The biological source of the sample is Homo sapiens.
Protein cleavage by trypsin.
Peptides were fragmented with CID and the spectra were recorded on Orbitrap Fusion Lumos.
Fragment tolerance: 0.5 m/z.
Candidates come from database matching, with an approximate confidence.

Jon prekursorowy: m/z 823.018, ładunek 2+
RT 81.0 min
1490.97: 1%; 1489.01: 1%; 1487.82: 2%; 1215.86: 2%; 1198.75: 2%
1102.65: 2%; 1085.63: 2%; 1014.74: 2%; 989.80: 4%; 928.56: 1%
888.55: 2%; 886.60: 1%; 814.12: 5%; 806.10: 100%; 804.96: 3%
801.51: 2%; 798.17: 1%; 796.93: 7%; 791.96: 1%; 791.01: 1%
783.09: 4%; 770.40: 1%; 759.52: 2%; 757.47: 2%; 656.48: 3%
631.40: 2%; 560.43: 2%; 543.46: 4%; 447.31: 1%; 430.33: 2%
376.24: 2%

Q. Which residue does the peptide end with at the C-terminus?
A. Lysine (K).

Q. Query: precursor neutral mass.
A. Multiplying (m/z − 1.00728) by 2 gives a neutral mass of 1644.021 Da.

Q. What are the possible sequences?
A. [TMT6plex]-SILLTEQALAK[TMT6plex] (near certain, 99%)

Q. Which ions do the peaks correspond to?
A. 447.31 -> y(2)+, 560.43 -> y(3)+, 759.52 -> y(5)+, 888.55 -> y(6)+, 989.80 -> y(7)+, 1102.65 -> y(8)+, 656.48 -> b(4)+, 886.60 -> b(6)+, 1014.74 -> b(7)+, 814.12 -> parent-H2O++

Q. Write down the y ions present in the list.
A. y2, y3, y5, y6, y7 and y8.